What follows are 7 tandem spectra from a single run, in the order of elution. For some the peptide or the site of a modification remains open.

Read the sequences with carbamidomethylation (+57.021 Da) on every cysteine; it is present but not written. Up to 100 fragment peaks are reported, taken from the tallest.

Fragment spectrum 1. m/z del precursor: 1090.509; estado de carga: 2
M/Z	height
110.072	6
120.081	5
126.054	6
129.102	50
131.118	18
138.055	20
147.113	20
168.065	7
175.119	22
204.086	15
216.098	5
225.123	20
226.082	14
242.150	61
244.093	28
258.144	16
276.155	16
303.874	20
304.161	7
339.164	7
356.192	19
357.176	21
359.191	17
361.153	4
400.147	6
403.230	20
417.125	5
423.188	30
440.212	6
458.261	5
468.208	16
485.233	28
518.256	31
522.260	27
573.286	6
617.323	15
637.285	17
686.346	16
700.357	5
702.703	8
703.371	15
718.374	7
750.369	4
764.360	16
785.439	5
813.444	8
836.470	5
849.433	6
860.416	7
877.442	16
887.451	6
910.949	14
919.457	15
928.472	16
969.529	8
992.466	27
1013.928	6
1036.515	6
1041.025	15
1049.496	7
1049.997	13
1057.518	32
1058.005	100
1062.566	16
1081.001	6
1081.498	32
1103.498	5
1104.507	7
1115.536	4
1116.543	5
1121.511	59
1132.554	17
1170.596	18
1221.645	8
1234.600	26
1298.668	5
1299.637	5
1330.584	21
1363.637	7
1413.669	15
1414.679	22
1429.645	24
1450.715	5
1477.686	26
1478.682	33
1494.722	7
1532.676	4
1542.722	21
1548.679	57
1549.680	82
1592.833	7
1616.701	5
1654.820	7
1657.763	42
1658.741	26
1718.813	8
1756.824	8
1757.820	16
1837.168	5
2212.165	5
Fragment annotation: 129.102 -> y1-H2O+, 147.113 -> y1+, 216.098 -> a2+, 226.082 -> b2-H2O+, 244.093 -> b2+, 258.144 -> y2-H2O+, 276.155 -> y2+, 359.191 -> y3-CH4SO+, 423.188 -> y3+, 458.261 -> y4-CH4SO+, 522.260 -> y4+, 573.286 -> y5-CH4SO+, 637.285 -> y5+, 750.369 -> y6+, 785.439 -> y7-CH4SO+, 849.433 -> y7+, 910.949 -> y15++, 1058.005 -> parent-CH4SO++, 1081.001 -> parent-H2O++, 1081.498 -> parent-NH3++, 1116.543 -> y10-CH4SO+, 1330.584 -> b11+, 1429.645 -> b12+, 1542.722 -> b13+, 1657.763 -> b14+, 1756.824 -> b15+, 1757.820 -> b15+ isotope
Matches:
* NEDELELRESDVIDVM(+15.99)EK with an M+1 precursor: 99%
Modifications: oxidation on M16 | Monoisotopic mass: 2177.9998 Da | Source protein: Sorbin and SH3 domain-containing protein 2 (SORBS2, O94875) | Protein positions: 1056-1073 | Order not fixed by the main ion series: N1-E2, E4-D11

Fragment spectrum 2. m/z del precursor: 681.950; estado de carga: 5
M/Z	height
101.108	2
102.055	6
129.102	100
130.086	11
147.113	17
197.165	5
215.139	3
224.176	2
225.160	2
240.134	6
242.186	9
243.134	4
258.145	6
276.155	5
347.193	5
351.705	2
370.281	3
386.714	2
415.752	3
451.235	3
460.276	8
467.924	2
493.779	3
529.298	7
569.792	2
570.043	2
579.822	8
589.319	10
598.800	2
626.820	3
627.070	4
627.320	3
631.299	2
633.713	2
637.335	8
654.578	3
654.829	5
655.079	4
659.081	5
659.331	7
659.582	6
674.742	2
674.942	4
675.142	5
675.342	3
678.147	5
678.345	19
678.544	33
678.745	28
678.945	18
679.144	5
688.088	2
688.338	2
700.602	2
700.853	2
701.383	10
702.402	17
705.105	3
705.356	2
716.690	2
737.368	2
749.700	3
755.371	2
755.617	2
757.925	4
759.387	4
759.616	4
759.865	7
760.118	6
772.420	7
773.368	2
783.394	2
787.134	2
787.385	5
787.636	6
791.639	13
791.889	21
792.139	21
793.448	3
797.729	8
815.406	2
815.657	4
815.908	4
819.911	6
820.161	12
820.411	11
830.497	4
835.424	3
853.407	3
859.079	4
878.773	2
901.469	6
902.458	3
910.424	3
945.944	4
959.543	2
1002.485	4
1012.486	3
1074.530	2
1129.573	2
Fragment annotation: 101.108 -> imm K, 102.055 -> imm E, 129.102 -> y1-H2O+, 130.086 -> y1-NH3+, 147.113 -> y1+, 258.145 -> y2-H2O+, 276.155 -> y2+, 451.235 -> y8++, 678.345 -> y12-H2O++, 759.387 -> a7+, 787.385 -> b7+, 901.469 -> y8+, 1129.573 -> y10+
Matches:
* RLETEASTGQQLNSLNLSSPFDLNFPLPGEK with an M+3 precursor: 20%
* RLETEASTGQQLN(+0.98)SLNLSSPFDLNFPLPGEK with an M+2 precursor: 5%
Either deamidation, or the instrument picked a heavier isotope.

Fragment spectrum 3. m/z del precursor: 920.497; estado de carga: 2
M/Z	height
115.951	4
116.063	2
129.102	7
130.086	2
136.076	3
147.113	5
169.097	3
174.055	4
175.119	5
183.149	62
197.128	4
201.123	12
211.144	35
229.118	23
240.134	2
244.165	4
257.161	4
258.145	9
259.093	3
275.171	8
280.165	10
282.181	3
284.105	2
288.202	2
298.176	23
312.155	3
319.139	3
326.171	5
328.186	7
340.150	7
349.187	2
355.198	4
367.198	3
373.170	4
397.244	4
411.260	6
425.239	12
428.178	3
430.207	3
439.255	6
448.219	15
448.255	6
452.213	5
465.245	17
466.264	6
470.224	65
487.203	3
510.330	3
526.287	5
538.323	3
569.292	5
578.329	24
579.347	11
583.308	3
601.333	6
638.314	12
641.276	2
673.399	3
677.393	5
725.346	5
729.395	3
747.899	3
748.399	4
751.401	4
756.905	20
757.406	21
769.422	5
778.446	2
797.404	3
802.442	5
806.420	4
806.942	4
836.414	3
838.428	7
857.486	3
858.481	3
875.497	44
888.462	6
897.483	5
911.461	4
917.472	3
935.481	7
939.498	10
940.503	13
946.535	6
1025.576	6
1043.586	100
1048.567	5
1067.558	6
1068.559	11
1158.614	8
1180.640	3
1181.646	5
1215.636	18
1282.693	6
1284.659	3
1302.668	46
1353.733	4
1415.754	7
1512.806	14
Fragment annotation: 129.102 -> y1-H2O+, 130.086 -> y1-NH3+, 147.113 -> y1+, 169.097 -> PA internal, 183.149 -> PI-CO internal, 197.128 -> VP internal, 201.123 -> a2+, 211.144 -> PI internal, 229.118 -> b2+, 257.161 -> y2-H2O+, 258.145 -> y2-NH3+, 275.171 -> y2+, 280.165 -> PIS-H2O internal, 298.176 -> PIS internal, 312.155 -> DVP internal, 319.139 -> W(+3.99)Q internal, 328.186 -> b3+, 355.198 -> PISG internal, 367.198 -> PAPT internal, 373.170 -> ISGD internal, 397.244 -> a4+, 411.260 -> PTVI internal, 425.239 -> b4+, 448.219 -> y3-NH3+, 465.245 -> y3+, 466.264 -> PAPTV internal, 470.224 -> PISGD internal, 510.330 -> a5+, 538.323 -> b5+, 578.329 -> y4+, 579.347 -> PAPTVI internal, 601.333 -> PTVIW(+3.99) internal, 677.393 -> y5+, 729.395 -> PTVIW(+3.99)Q internal, 747.899 -> y14-H2O++, 748.399 -> y14-NH3++, 756.905 -> y14++, 757.406 -> y14++ isotope, 778.446 -> y6+, 797.404 -> b8+, 857.486 -> y7-H2O+, 875.497 -> y7+, 946.535 -> y8+, 1025.576 -> y9-H2O+, 1043.586 -> y9+, 1158.614 -> y10+, 1215.636 -> y11+, 1284.659 -> y12-H2O+, 1302.668 -> y12+, 1415.754 -> y13+, 1512.806 -> y14+
Matches:
* LDVPISGDPAPTVIW(+3.99)QK: 90%
Modifications: oxidation to kynurenine on W15 | Monoisotopic mass: 1838.9778 Da | Source protein: Myosin-binding protein C, cardiac-type (MYBPC3, Q14896) | Protein positions: 669-685 | Order not fixed by the main ion series: L1-D2

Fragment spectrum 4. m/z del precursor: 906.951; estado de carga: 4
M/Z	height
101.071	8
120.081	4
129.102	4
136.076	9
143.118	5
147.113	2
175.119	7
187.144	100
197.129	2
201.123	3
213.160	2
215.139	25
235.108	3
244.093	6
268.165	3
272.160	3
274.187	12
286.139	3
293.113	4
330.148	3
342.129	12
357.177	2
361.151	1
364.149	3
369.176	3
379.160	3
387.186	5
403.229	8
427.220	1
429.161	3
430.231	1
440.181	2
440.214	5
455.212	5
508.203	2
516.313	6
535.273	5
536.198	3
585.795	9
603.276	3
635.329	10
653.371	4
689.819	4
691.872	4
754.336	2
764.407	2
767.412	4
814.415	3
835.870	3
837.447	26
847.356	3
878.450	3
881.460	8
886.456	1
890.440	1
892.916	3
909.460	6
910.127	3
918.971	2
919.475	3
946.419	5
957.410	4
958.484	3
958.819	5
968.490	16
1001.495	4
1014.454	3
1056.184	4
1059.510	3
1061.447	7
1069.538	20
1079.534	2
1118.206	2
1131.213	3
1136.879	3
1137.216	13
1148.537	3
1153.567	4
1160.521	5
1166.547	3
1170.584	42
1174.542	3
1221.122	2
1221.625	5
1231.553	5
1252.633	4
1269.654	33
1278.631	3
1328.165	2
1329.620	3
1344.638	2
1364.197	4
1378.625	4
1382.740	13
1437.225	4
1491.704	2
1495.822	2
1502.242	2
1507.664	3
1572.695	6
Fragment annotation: 120.081 -> imm F, 136.076 -> imm Y, 175.119 -> y1+, 187.144 -> a2+, 197.129 -> b2-H2O+, 201.123 -> VT internal, 213.160 -> IV internal, 215.139 -> b2+, 235.108 -> AY internal, 244.093 -> GDA internal, 272.160 -> b3+, 274.187 -> y2+, 286.139 -> LGD internal, 293.113 -> YE internal, 342.129 -> PED internal, 357.177 -> LGDA internal, 364.149 -> AYE internal, 369.176 -> b4-H2O+, 387.186 -> b4+, 403.229 -> y3+, 429.161 -> SPED internal, 440.181 -> YEF internal, 440.214 -> b5-H2O+, 455.212 -> PEDI internal, 516.313 -> y4+, 535.273 -> y9++, 585.795 -> y10++, 603.276 -> b6-H2O+, 635.329 -> y11++, 653.371 -> y5+, 691.872 -> y12++, 767.412 -> y6+, 814.415 -> y21+++, 881.460 -> y7+, 909.460 -> y24+++, 918.971 -> y16++, 919.475 -> y16++ isotope, 958.484 -> y25+++, 958.819 -> y25+++ isotope, 968.490 -> y8+, 1001.495 -> y26+++, 1069.538 -> y9+, 1079.534 -> y28+++, 1136.879 -> y30+++, 1137.216 -> y30+++ isotope, 1153.567 -> y10-NH3+, 1170.584 -> y10+, 1221.122 -> y21++, 1221.625 -> y21++ isotope, 1252.633 -> y11-NH3+, 1269.654 -> y11+, 1278.631 -> y22++, 1382.740 -> y12+, 1437.225 -> y25++, 1495.822 -> y13+
Matches:
* TLGDAYEFAVDVRDFSPEDIIVTTSNNHIEVR with an M+2 precursor: 99%
Modifications: none | Monoisotopic mass: 3621.7587 Da | Source protein: Heat shock protein beta-7 (HSPB7, Q9UBY9) | Protein positions: 77-108 | Order not fixed by the main ion series: T1-L2, A5-Y6, A9-V10, V12-S16, P17-D19

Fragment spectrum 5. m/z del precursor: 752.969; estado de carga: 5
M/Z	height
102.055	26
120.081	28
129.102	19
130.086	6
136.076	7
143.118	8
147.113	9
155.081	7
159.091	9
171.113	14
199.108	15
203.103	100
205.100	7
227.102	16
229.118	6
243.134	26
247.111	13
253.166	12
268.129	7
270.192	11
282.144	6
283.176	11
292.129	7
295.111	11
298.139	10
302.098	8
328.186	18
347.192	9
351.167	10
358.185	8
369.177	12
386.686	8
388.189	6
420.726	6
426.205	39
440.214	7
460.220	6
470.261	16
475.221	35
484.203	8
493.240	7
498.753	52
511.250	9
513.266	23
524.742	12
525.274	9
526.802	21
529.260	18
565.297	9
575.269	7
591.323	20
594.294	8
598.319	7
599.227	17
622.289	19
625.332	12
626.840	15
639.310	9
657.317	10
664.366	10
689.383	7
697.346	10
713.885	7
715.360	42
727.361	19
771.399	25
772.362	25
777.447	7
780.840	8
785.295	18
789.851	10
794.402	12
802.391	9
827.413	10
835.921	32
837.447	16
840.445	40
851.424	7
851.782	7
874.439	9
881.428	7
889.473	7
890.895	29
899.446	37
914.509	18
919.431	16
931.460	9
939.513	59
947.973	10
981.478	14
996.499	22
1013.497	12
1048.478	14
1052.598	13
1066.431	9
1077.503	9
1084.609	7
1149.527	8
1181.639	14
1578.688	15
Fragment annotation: 102.055 -> imm E, 143.118 -> a2+, 171.113 -> b2+, 203.103 -> y2+, 282.144 -> PPS internal, 283.176 -> PGK internal, 298.139 -> APE internal, 302.098 -> GED internal, 358.185 -> y7++, 369.177 -> AAPE internal, 484.203 -> PEAGE internal, 498.753 -> y10++, 513.266 -> PGKTE internal, 529.260 -> PTSTAA internal, 598.319 -> b7+, 599.227 -> PEAGED internal, 697.346 -> y7-H2O+, 715.360 -> y7+, 727.361 -> b8+, 802.391 -> y8+, 840.445 -> b9+, 881.428 -> y9-H2O+, 890.895 -> y18++, 899.446 -> y9+, 939.513 -> b10+, 996.499 -> y10+, 1052.598 -> b11+, 1181.639 -> b12+
Matches:
* VAGEGALELVLEAAGAPTSTAAPEAGEDEGPPSPGKTEPS with an M+1 precursor: 90%
Modifications: none | Monoisotopic mass: 3758.8010 Da | Source protein: DNL-type zinc finger protein (DNLZ, Q5SXM8) | Protein positions: 139-178 | Order not fixed by the main ion series: V1-A2, G3-L7, A13-A22, P23-G30, P34-E38, P39-S40

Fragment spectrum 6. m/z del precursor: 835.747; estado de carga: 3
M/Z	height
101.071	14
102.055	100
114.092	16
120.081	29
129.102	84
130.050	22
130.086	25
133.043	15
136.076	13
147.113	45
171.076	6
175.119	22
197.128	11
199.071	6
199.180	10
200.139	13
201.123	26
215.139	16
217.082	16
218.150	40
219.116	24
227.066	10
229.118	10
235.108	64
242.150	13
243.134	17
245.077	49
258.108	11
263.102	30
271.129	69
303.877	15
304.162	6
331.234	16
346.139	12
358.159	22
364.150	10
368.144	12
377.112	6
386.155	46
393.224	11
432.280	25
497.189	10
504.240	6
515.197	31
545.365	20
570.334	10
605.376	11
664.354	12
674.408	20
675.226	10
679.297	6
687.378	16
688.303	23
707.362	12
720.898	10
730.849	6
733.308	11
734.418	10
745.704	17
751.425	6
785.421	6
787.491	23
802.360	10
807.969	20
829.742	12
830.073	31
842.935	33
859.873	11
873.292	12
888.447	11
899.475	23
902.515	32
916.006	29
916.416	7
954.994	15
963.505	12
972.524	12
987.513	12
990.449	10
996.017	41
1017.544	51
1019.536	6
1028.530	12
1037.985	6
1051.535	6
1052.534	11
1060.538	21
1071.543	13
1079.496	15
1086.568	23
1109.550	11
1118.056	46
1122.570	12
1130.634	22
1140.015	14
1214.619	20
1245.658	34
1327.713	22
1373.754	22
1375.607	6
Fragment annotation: 102.055 -> imm E, 114.092 -> a1+, 129.102 -> y1-H2O+, 130.086 -> y1-NH3+, 133.043 -> imm C(cam), 147.113 -> y1+, 197.128 -> LT-H2O internal, 199.071 -> SE-H2O internal, 200.139 -> y2-H2O+, 201.123 -> y2-NH3+, 215.139 -> LT internal, 217.082 -> SE internal, 218.150 -> y2+, 227.066 -> ED-H2O internal, 229.118 -> DI internal, 243.134 -> a2+, 245.077 -> ED internal, 271.129 -> b2+, 331.234 -> y3+, 358.159 -> a3+, 368.144 -> b3-H2O+, 377.112 -> ECS internal, 386.155 -> b3+, 432.280 -> y4+, 497.189 -> b4-H2O+, 515.197 -> b4+, 545.365 -> y5+, 674.408 -> y6+, 675.226 -> b5+, 679.297 -> b11-H2O++, 687.378 -> y12++, 688.303 -> b11++, 707.362 -> y18+++, 745.704 -> y19+++, 751.425 -> y13++, 787.491 -> y7+, 802.360 -> b13++, 807.969 -> y14++, 829.742 -> parent-H2O+++, 830.073 -> parent-NH3+++, 859.873 -> b14++, 873.292 -> b7-H2O+, 902.515 -> y8+, 916.006 -> y16++, 916.416 -> b15++, 987.513 -> y17-NH3++, 996.017 -> y17++, 1017.544 -> y9+, 1051.535 -> y18-H2O++, 1060.538 -> y18++, 1079.496 -> b18-NH3++, 1109.550 -> y19-NH3++, 1118.056 -> y19++, 1130.634 -> y10+, 1245.658 -> y11+, 1373.754 -> y12+, 1375.607 -> b11+
Matches:
* (+27.99)-LEDECSELKKDIDDLELTLAK: 50%

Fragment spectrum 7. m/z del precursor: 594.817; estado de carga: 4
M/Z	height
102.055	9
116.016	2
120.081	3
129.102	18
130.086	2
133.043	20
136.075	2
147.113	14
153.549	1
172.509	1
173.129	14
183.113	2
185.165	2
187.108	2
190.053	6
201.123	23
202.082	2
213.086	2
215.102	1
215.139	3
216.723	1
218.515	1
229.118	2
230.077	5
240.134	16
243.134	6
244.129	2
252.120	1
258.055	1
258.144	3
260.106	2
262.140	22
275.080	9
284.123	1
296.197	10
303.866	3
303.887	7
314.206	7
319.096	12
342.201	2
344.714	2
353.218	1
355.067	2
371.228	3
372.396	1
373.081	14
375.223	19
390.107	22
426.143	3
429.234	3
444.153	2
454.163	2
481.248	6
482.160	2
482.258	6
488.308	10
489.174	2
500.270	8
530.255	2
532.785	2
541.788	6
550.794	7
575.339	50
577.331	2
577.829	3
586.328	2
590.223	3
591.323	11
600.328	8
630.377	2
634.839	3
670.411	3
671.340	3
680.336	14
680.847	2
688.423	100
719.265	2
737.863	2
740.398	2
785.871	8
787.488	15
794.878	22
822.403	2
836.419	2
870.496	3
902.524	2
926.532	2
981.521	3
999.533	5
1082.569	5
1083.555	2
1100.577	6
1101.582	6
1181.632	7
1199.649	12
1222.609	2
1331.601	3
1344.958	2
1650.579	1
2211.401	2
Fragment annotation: 102.055 -> a1+, 129.102 -> y1-H2O+, 130.086 -> y1-NH3+, 133.043 -> imm C(cam), 147.113 -> y1+, 173.129 -> TV-CO internal, 183.113 -> TV-H2O internal, 187.108 -> DV-CO internal, 201.123 -> TV internal, 202.082 -> ND-CO internal, 215.102 -> DV internal, 215.139 -> IE-CO internal, 229.118 -> LD internal, 230.077 -> ND internal, 240.134 -> b2-H2O+, 243.134 -> IE internal, 244.129 -> y2-H2O+, 258.144 -> b2+, 260.106 -> VC internal, 262.140 -> y2+, 275.080 -> CN internal, 296.197 -> LSL-H2O internal, 314.206 -> LSL internal, 342.201 -> LLD internal, 344.714 -> y6++, 353.218 -> b3-H2O+, 371.228 -> b3+, 375.223 -> y3+, 390.107 -> CND internal, 429.234 -> SLLD internal, 482.258 -> b4-H2O+, 488.308 -> y4+, 489.174 -> VCND internal, 500.270 -> b4+, 530.255 -> b13+++, 541.788 -> b9-H2O++, 550.794 -> b9++, 575.339 -> y5+, 591.323 -> b10-H2O++, 600.328 -> b10++, 670.411 -> y6-H2O+, 671.340 -> b11-H2O++, 688.423 -> y6+, 785.871 -> b13-H2O++, 787.488 -> y7+, 794.878 -> b13++, 870.496 -> b7+, 902.524 -> y8+, 981.521 -> b8-H2O+, 999.533 -> b8+, 1082.569 -> b9-H2O+, 1083.555 -> b9-NH3+, 1100.577 -> b9+, 1101.582 -> b9+ isotope, 1181.632 -> b10-H2O+, 1199.649 -> b10+
Matches:
* EKIEKELETVCNDVLSLLDK with an M+1 precursor: 99%
Modifications: only the fixed ones | Monoisotopic mass: 2374.2301 Da | Source protein: 14-3-3 protein eta (YWHAH, Q04917) | Protein positions: 87-106 | Order not fixed by the main ion series: E1-K2, K5-L7, C11-N12

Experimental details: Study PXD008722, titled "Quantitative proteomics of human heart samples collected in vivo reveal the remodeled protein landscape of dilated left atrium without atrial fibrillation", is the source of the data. Sample from Homo sapiens. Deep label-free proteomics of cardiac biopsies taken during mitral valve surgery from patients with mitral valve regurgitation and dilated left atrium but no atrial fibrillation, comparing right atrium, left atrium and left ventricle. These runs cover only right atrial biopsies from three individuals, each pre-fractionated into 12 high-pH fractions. Sample details: material: right atrium biopsy; clinical group: mitral valve regurgitation; fraction: 10. Digestion enzyme: trypsin. Fragmentation by HCD; spectra measured on Q Exactive.